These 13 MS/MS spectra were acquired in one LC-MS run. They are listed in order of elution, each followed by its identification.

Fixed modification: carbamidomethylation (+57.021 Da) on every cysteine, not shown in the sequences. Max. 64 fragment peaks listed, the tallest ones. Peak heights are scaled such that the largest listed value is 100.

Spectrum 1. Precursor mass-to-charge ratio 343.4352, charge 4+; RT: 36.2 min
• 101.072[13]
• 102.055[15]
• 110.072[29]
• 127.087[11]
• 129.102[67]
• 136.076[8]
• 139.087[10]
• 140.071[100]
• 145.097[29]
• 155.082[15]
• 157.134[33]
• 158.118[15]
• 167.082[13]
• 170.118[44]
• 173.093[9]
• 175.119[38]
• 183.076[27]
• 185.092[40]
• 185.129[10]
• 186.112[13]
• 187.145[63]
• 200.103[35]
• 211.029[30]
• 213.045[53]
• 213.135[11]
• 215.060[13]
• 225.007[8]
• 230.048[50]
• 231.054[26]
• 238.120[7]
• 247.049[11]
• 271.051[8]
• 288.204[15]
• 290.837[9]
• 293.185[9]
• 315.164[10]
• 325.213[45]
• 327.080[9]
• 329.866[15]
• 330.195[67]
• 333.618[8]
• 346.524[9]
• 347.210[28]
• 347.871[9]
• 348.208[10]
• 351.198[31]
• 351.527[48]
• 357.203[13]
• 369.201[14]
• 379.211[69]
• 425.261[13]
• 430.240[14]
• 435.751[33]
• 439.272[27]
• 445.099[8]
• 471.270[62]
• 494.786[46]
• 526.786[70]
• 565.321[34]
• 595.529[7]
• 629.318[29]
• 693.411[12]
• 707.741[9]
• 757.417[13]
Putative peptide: ETAQAIKGM[+15.9949]HIR [0.99]
Chemical formula: C57H99N19O18S; Mass error: -1.4 ppm; Explained intensity: 33%; Taxon: Homo sapiens; Order not shown by the fragments: E1-A3, G8-M9
Labelled peaks:
imm. Q	101.072
a1	102.055
imm. H	110.072
y1	175.119
y3^2+	213.135
y2	288.204
y7^3+	290.837
y5^2+	315.164
y6-CH4SO^2+	347.210
y9^3+	357.203
y6^2+	379.211
y3	425.261
y7^2+	435.751
y8-CH4SO^2+	439.272
y8^2+	471.270
y9-NH3^2+	526.786
y5-CH4SO	565.321
y5	629.318
y6-CH4SO	693.411
y6	757.417

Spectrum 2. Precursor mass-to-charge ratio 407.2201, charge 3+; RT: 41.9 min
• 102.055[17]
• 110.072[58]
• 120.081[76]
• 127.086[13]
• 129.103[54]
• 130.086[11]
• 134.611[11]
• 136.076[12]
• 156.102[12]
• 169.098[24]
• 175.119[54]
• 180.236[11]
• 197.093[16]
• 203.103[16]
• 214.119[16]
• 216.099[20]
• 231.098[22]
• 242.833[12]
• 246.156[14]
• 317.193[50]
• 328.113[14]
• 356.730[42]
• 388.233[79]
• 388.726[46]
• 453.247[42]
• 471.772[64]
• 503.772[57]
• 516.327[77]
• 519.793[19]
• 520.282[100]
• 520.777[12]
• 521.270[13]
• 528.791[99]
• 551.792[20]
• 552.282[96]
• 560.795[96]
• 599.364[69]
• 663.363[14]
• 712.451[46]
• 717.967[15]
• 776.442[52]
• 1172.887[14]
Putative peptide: VNTELM[+15.9949]KAAAR [0.99]
Chemical formula: C50H90N16O17S; Mass error: -0.5 ppm; Explained intensity: 70%; Taxon: Homo sapiens; Order not shown by the fragments: none
Labelled peaks:
imm. E	102.055
y1	175.119
b2-NH3	197.093
internal TE-CO	203.103
b2	214.119
internal NT	216.099
internal TE	231.098
y2	246.156
y3	317.193
y7-CH4SO^2+	356.730
y4	388.233
y7^2+	388.726
y8^2+	453.247
y9-CH4SO^2+	471.772
y9^2+	503.772
y5	516.327
y10-CH4SO^2+	528.791
y10-H2O^2+	551.792
y10-NH3^2+	552.282
y10^2+	560.795
y6-CH4SO	599.364
y6	663.363
y7-CH4SO	712.451
y7	776.442

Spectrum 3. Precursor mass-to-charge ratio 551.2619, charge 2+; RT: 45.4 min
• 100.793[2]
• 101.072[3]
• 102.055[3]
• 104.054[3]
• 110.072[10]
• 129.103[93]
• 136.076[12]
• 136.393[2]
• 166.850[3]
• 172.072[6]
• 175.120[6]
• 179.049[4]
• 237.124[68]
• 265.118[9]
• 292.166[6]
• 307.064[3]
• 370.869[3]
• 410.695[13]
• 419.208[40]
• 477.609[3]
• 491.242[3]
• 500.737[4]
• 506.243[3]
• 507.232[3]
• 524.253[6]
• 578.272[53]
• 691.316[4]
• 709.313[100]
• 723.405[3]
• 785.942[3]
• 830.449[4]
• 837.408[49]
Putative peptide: TYKMSMANR [0.99]
Chemical formula: C45H76N14O14S2; Mass error: -1.3 ppm; Explained intensity: 72%; Taxon: Homo sapiens; Order not shown by the fragments: M6-N8
Labelled peaks:
imm. M	104.054
imm. Y	136.076
y1	175.120
a2	237.124
b2	265.118
internal YK	292.166
y7-NH3^2+	410.695
y7^2+	419.208
y4	491.242
y8^2+	500.737
b4-H2O	506.243
b4-NH3	507.232
b4	524.253
y5	578.272
y6	709.313
y7	837.408

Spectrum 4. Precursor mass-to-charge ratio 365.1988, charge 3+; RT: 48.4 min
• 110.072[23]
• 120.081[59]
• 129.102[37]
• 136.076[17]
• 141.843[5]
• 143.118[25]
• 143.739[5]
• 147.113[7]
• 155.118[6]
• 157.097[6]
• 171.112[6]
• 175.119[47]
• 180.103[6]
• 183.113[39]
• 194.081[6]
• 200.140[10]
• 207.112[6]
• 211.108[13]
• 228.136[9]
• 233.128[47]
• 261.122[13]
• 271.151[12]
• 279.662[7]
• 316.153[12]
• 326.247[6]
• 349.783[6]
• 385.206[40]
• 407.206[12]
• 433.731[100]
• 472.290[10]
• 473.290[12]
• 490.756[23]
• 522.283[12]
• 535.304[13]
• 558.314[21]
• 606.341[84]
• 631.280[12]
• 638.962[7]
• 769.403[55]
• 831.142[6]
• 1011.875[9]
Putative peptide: LNPYAKTMR [0.99]
Chemical formula: C48H80N14O13S; Mass error: -0.4 ppm; Explained intensity: 57%; Taxon: Homo sapiens; Order not shown by the fragments: T7-M8
Labelled peaks:
imm. Y	136.076
y1	175.119
a2	200.140
b2-NH3	211.108
b2	228.136
internal PY-CO	233.128
internal PY	261.122
y6^2+	385.206
y3	407.206
y7^2+	433.731
y8^2+	490.756
y4	535.304
y5	606.341
y6	769.403

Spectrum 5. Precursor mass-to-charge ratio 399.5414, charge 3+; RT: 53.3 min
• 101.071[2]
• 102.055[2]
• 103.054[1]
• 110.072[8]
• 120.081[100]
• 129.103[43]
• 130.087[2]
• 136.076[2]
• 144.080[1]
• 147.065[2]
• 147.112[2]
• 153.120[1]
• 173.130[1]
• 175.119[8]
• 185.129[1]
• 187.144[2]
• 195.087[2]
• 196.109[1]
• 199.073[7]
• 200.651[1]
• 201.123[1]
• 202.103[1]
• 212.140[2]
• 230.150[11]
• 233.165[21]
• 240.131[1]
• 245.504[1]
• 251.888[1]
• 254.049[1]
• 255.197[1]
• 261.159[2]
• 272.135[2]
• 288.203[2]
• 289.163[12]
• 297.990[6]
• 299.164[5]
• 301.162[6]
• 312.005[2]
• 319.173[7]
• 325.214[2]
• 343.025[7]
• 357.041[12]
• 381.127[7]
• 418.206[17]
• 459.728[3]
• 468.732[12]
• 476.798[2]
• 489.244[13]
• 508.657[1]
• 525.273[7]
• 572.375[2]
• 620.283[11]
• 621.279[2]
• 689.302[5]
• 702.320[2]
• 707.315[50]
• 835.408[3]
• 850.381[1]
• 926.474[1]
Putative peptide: FLTKSMAENR [0.99]
Chemical formula: C51H85N15O16S; Mass error: +0.4 ppm; Explained intensity: 64%; Taxon: Homo sapiens; Order not shown by the fragments: none
Labelled peaks:
imm. E	102.055
imm. F	120.081
y1	175.119
internal TK-H2O	212.140
internal TK	230.150
a2	233.165
b2	261.159
y2-NH3	272.135
y2	289.163
y3	418.206
y8-H2O^2+	459.728
y8^2+	468.732
y4	489.244
y9^2+	525.273
y5	620.283
y6-H2O	689.302
y6	707.315
y7	835.408

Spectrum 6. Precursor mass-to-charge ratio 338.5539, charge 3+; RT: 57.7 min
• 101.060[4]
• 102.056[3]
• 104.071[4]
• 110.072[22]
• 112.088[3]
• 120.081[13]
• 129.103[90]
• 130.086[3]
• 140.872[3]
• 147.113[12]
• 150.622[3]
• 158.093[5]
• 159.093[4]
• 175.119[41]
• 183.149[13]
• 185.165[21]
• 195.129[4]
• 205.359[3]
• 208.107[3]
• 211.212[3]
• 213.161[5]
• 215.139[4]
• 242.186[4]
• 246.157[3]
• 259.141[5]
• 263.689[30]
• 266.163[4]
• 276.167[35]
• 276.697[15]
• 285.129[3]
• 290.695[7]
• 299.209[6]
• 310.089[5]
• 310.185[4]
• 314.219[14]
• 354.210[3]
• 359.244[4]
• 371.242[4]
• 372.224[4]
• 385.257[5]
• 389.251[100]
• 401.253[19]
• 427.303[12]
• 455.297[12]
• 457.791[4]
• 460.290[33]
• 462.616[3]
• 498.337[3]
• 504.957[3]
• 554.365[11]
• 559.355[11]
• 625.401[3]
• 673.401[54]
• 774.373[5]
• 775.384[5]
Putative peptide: VLKNVALTR [0.99]
Chemical formula: C45H84N14O12; Mass error: +0.5 ppm; Explained intensity: 56%; Taxon: Homo sapiens; Order not shown by the fragments: none
Labelled peaks:
imm. R-NH3	112.088
y1-NH3	158.093
y1	175.119
a2	185.165
y3^2+	195.129
b2	213.161
internal LT	215.139
internal LK	242.186
y2-NH3	259.141
y2	276.167
y3-H2O	371.242
y3-NH3	372.224
y3	389.251
y7^2+	401.253
a4	427.303
b4	455.297
y8^2+	457.791
y4	460.290
b5	554.365
y5	559.355
b6	625.401
y6	673.401

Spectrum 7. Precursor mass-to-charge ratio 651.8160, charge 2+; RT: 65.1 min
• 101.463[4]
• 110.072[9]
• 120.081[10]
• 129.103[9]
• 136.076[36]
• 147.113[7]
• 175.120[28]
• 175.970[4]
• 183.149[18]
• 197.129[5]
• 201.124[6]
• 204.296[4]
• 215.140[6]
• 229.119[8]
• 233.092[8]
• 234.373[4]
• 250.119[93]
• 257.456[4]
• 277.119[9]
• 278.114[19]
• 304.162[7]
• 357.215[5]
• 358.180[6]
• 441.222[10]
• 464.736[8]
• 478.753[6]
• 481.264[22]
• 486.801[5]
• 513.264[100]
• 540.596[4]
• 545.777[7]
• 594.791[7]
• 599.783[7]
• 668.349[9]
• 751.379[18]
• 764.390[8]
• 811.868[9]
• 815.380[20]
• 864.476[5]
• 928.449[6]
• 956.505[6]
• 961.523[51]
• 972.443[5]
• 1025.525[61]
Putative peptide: NYPIM[+15.9949]NLHER [0.99]
Chemical formula: C56H87N17O17S; Mass error: -0.9 ppm; Explained intensity: 72%; Taxon: Homo sapiens; Order not shown by the fragments: N6-L7
Labelled peaks:
imm. H	110.072
imm. Y	136.076
y1	175.120
a2	250.119
b2	278.114
y2	304.162
internal PIM[+15.9949]	358.180
y3	441.222
y7^2+	464.736
y8-CH4SO^2+	481.264
y8^2+	513.264
y9^2+	594.791
y5	668.349
y6	815.380
y7-CH4SO	864.476
y8-CH4SO	961.523
y8	1025.525

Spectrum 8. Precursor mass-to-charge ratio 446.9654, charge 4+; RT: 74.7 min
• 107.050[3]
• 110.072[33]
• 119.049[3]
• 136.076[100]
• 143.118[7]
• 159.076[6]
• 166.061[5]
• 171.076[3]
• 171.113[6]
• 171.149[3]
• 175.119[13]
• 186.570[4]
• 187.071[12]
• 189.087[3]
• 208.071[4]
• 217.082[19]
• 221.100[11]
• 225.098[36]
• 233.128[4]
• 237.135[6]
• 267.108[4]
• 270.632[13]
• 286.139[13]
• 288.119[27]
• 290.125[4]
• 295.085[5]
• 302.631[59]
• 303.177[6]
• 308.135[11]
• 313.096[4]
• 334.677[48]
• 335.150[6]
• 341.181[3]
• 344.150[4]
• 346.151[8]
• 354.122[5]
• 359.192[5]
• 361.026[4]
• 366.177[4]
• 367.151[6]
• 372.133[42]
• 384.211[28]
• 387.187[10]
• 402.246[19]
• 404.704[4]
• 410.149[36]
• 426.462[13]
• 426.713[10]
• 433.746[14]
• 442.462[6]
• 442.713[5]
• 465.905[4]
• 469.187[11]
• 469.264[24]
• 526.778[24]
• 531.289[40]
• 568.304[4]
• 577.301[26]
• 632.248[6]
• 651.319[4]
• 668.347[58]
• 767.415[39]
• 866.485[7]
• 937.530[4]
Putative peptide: SHM[+15.9949]PYTDAVVHEVQR [0.99]
Chemical formula: C76H117N23O25S; Mass error: +0.7 ppm; Explained intensity: 77%; Taxon: Homo sapiens; Order not shown by the fragments: S1-H2
Labelled peaks:
imm. H	110.072
imm. Y	136.076
internal AV-CO	143.118
internal DA-CO	159.076
internal AV	171.113
y1	175.119
b3^2+	186.570
internal DA	187.071
internal TD-CO	189.087
internal TD	217.082
b2	225.098
internal VH	237.135
internal HE	267.108
internal DAV	286.139
internal TDA	288.119
y2	303.177
b3-CH4SO	308.135
y5^2+	334.677
b3-H2O	354.122
internal VHE	366.177
b6^2+	367.151
b3	372.133
y6^2+	384.211
internal TDAV	387.187
y3	402.246
y7^2+	433.746
precursor-H2O^4+	442.462
precursor-NH3^4+	442.713
b4	469.187
y8^2+	469.264
y9^2+	526.778
y4	531.289
y10^2+	577.301
b5	632.248
y5-NH3	651.319
y5	668.347
y6	767.415
y7	866.485
y8	937.530

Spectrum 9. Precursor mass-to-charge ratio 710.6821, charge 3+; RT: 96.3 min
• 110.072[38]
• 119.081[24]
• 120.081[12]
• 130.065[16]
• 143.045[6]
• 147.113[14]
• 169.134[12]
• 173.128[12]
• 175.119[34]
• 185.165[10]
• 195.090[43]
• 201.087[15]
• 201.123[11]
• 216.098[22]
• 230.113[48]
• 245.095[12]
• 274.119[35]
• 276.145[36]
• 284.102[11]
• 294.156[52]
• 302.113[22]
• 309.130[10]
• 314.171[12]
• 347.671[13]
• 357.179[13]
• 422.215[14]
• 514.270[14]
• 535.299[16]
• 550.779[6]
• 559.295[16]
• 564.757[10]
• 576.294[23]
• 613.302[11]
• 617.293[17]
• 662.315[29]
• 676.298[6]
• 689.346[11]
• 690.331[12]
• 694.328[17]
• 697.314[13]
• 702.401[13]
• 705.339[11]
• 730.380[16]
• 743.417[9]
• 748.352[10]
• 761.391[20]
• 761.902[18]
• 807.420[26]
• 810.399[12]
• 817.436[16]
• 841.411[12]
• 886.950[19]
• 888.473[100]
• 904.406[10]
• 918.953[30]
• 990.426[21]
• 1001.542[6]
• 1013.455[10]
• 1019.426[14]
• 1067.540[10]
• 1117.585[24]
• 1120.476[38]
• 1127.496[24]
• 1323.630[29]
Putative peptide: HGVPM[+15.9949]VGLPVNGDQHGNMVR [0.99]
Chemical formula: C89H144N30O27S2; Mass error: -0.7 ppm; Explained intensity: 43%; Taxon: Homo sapiens; Order not shown by the fragments: H1-G2, P4-G7, P9-V10, G12-D13, G16-V19
Labelled peaks:
imm. H	110.072
y1	175.119
b2	195.090
b3-H2O	276.145
b3	294.156
internal HGN	309.130
b7^2+	347.671
y6^2+	357.179
internal PM[+15.9949]VGL	514.270
b11-NH3^2+	550.779
b11^2+	559.295
y5	576.294
y12^2+	662.315
precursor-CH4SO^3+	689.346
b7	694.328
b8-CH4SO	743.417
b8	807.420
y7	841.411
y17-CH4SO^2+	886.950
y17^2+	918.953
y9	1013.455
b11	1117.585
y10	1127.496
y12	1323.630

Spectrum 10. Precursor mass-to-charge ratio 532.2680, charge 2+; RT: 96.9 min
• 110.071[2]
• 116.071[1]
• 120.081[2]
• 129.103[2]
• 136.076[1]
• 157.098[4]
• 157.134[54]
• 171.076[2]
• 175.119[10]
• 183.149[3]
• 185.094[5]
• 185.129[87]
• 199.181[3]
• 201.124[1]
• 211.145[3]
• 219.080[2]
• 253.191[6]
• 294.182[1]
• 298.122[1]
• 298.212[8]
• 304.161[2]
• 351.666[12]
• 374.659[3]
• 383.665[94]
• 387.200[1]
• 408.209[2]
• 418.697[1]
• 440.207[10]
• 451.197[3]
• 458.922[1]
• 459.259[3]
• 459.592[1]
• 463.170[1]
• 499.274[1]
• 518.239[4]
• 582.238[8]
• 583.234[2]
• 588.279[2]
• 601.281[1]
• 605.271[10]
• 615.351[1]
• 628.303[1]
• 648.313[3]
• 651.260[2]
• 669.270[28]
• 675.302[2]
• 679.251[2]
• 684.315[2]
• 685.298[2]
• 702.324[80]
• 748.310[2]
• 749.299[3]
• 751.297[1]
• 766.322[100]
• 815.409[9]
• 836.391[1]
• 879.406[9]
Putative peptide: ALLPSMM[+15.9949]ER [0.95]
Chemical formula: C44H78N12O14S2; Mass error: +1.2 ppm; Explained intensity: 92%; Taxon: Homo sapiens; Order not shown by the fragments: A1-L2
Labelled peaks:
internal PS-CO	157.098
a2	157.134
y1	175.119
internal LP-CO	183.149
internal PS	185.094
b2	185.129
internal LP	211.145
internal SM	219.080
b3	298.212
y2	304.161
y6-CH4SO^2+	351.666
y6-H2O^2+	374.659
y6^2+	383.665
y3-CH4SO	387.200
y7-CH4SO^2+	408.209
y7^2+	440.207
y3	451.197
internal PSMM[+15.9949]	463.170
y4-CH4SO	518.239
y4	582.238
y5-CH4SO	605.271
y5-H2O	651.260
y5	669.270
y6-CH4SO	702.324
y6-H2O	748.310
y6-NH3	749.299
y6	766.322
y7-CH4SO	815.409
y7	879.406

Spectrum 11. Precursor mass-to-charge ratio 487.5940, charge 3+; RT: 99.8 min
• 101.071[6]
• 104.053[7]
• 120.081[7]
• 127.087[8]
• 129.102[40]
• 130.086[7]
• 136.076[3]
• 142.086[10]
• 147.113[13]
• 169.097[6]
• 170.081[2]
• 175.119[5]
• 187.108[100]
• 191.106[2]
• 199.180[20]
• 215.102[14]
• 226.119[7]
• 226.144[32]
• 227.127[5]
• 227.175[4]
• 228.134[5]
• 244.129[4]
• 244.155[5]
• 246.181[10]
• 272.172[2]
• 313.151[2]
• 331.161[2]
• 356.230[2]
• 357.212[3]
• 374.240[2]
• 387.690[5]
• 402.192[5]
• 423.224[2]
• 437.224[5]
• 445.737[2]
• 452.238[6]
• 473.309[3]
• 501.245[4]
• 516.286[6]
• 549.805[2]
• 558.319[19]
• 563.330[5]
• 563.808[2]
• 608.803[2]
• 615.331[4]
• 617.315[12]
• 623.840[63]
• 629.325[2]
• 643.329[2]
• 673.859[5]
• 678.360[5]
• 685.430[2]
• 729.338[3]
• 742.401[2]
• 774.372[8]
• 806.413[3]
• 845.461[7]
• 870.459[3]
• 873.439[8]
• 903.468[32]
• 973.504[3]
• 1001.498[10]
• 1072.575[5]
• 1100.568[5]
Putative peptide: DVMNRPFQVQVK [0.99]
Chemical formula: C64H105N19O18S; Mass error: -0.3 ppm; Explained intensity: 54%; Taxon: Homo sapiens; Order not shown by the fragments: D1-V2, N4-Q8
Labelled peaks:
imm. Q	101.071
imm. M	104.053
imm. F	120.081
y1-H2O	129.102
y1-NH3	130.086
y1	147.113
a2	187.108
b2	215.102
internal QV	228.134
y2	246.181
y3-H2O	356.230
y3-NH3	357.212
y3	374.240
internal MNR	402.192
y4	473.309
y9-NH3^2+	549.805
y9^2+	558.319
y10-NH3^2+	615.331
y10^2+	623.840

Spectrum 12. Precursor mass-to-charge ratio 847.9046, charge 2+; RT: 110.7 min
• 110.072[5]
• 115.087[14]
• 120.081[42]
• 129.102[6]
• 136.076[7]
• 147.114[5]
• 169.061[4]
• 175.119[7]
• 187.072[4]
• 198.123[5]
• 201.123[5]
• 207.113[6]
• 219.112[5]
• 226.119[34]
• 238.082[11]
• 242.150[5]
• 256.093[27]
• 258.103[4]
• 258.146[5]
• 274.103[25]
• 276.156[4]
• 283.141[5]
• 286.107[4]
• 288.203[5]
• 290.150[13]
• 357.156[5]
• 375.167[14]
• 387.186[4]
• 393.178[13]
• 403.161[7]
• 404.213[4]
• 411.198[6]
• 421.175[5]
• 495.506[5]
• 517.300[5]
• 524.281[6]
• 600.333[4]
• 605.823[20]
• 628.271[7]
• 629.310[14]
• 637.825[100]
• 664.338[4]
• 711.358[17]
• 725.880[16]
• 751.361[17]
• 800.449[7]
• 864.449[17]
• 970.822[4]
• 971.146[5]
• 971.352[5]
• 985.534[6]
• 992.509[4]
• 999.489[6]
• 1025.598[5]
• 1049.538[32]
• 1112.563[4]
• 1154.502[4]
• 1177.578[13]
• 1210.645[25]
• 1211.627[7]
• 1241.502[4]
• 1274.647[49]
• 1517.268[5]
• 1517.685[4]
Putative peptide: EGSFPQGQLSM[+15.9949]LQEK [0.99]
Chemical formula: C72H115N19O26S; Mass error: -2.1 ppm; Explained intensity: 76%; Taxon: Homo sapiens; Order not shown by the fragments: E1-G2
Labelled peaks:
imm. F	120.081
y1-H2O	129.102
y1	147.114
b2-H2O	169.061
b2	187.072
internal PQ-CO	198.123
internal LS	201.123
internal PQ	226.119
internal QL	242.150
b3-H2O	256.093
y2-H2O	258.146
b3	274.103
y2	276.156
internal PQG	283.141
y3-NH3	387.186
a4	393.178
b4-H2O	403.161
y3	404.213
internal PQGQ	411.198
b4	421.175
y4	517.300
internal PQGQL	524.281
y5-CH4SO	600.333
y11-CH4SO^2+	605.823
b6-H2O	628.271
y11-NH3^2+	629.310
y11^2+	637.825
y5	664.338
y12^2+	711.358
y6	751.361
y7-CH4SO	800.449
y7	864.449
y9-CH4SO	985.534
y8	992.509
y9	1049.538
y10	1177.578
y11-CH4SO	1210.645
y11	1274.647

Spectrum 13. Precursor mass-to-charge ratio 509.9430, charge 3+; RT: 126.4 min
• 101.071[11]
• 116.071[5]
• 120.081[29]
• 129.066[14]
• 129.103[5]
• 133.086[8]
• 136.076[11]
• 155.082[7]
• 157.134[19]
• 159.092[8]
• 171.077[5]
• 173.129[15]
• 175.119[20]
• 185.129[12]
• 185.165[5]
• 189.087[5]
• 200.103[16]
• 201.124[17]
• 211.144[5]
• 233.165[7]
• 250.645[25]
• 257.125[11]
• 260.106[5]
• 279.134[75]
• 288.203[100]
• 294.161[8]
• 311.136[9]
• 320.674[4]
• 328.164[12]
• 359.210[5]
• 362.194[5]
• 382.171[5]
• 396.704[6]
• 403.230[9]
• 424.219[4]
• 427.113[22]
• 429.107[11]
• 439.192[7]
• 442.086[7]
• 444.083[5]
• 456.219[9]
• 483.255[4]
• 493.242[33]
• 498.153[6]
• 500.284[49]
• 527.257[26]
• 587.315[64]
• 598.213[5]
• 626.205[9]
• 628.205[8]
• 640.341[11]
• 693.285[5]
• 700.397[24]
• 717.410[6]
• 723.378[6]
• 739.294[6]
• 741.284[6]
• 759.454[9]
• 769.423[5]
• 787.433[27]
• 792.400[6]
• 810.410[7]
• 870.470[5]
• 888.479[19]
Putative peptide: AGAQQALTSLSPDLR [0.99]
Chemical formula: C64H110N20O23; Mass error: +1.2 ppm; Explained intensity: 62%; Taxon: Homo sapiens; Order not shown by the fragments: A1-G2
Labelled peaks:
a2	101.071
b2	129.066
internal AL-CO	157.134
internal TS-H2O	171.077
internal SL-CO	173.129
y1	175.119
internal AL	185.129
internal TS	189.087
b3	200.103
internal SL	201.124
y4^2+	250.645
internal QQ	257.125
y2	288.203
y5^2+	294.161
b4-NH3	311.136
b4	328.164
y3	403.230
b5-NH3	439.192
b5	456.219
y4-NH3	483.255
y4	500.284
b6	527.257
y5	587.315
b7	640.341
y6	700.397
b8-H2O	723.378
y7-H2O	769.423
y7	787.433
b9-H2O	810.410
y8-H2O	870.470
y8	888.479

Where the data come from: The origin of the sample is Homo sapiens. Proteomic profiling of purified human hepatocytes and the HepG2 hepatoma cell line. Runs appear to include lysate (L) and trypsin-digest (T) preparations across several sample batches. Experimental condition: method: Q Exactive, LC-MS/MS. Enzyme used for proteolysis: trypsin. Fragmentation was carried out by HCD.